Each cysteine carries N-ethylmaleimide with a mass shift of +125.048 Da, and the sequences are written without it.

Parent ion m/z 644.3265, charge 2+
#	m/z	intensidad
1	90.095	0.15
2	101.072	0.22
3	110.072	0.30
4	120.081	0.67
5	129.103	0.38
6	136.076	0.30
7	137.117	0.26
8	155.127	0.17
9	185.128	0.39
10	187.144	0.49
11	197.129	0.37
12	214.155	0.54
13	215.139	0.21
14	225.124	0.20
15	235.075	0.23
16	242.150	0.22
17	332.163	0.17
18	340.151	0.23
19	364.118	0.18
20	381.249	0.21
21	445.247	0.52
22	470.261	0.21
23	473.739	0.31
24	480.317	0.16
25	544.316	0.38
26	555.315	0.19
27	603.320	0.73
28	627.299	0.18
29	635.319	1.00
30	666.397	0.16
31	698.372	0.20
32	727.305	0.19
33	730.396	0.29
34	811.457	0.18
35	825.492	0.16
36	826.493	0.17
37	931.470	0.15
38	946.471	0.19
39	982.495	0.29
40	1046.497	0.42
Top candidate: QLDSNWVLM(+15.99)R(+10.01)
Estimated probability: 0.99
Modified residues: oxidation on M9 and a heavy SILAC label on R10
Molecular formula: C49[13C]6H88N12[15N]4O17S
From protein: Xaa-Pro aminopeptidase ApepP (ApepP, Q9VJG0)
Location: 85-94
Peak assignments: prec-H2O++ = 635.319; a2+ = 214.155; y3+ = 445.247; y8+ = 1046.497; y1+ = 185.128; y4+ = 544.316; y8-CH4SO+ = 982.495; y5+ = 730.396; b3-NH3+ = 340.151; b2+ = 242.150; a1+ = 101.072; y3-CH4SO+ = 381.249; b2-NH3+ = 225.124; b6-NH3+ = 727.305; y2+ = 332.163; y4-CH4SO+ = 480.317; y5-CH4SO+ = 666.397; y7+ = 931.470

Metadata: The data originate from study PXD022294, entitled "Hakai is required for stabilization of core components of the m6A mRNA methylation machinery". Species of origin: Drosophila melanogaster. Protein cleavage by trypsin. Fragmentation by HCD; spectra measured on Q Exactive Plus.